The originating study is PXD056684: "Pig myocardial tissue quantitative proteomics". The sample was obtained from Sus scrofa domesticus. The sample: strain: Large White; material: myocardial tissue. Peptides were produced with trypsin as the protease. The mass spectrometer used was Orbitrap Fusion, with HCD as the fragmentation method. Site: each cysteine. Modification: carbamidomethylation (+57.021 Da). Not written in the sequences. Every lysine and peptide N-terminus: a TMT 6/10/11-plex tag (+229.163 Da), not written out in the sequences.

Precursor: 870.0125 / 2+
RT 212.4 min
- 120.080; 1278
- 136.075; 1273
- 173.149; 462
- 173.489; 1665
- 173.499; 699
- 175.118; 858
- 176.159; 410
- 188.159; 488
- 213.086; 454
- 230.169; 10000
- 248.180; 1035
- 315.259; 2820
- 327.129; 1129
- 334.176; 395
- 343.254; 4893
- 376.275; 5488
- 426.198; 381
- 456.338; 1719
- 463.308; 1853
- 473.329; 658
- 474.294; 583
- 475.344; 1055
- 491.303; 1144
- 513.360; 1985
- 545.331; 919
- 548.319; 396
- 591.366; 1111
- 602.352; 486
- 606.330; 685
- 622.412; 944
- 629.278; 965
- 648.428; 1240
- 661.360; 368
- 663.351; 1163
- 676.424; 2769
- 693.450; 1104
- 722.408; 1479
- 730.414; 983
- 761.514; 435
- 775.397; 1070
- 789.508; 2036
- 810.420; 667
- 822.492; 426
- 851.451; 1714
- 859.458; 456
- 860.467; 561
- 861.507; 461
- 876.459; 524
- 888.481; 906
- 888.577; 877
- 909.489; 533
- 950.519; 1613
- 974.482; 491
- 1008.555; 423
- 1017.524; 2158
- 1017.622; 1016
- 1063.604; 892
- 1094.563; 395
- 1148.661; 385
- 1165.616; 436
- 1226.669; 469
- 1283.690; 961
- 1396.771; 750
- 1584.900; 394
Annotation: 376.275 (y1 +K), 463.308 (y2 +S), 591.366 (y3 +Q), 722.408 (y4 +M), 851.451 (y5 +E), 950.519 (y6 +V), 1063.604 (y7 +I), 1226.669 (y8 +Y), 1283.690 (y9 +G), 1396.771 (y10 +L), 343.254 (b1 +I), 456.338 (b2 +L), 513.360 (b3 +G), 676.424 (b4 +Y), 789.508 (b5 +I), 888.577 (b6 +V), 1017.622 (b7 +E), 1148.661 (b8 +M), 315.259 (a1), 648.428 (a4), 761.514 (a5), 861.507 (precursor-NH3(2+)), 334.176 (LGY internal), 136.075 (immonium Y), 230.169 (intact tag)
Best match: ILGYIVEMQSK
Confidence: 99%
Close rivals: none found
PTMs: only the fixed ones
Monoisotopic mass: 1738.0105 Da
Explained intensity: 62%
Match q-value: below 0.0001
Order taken from the database: none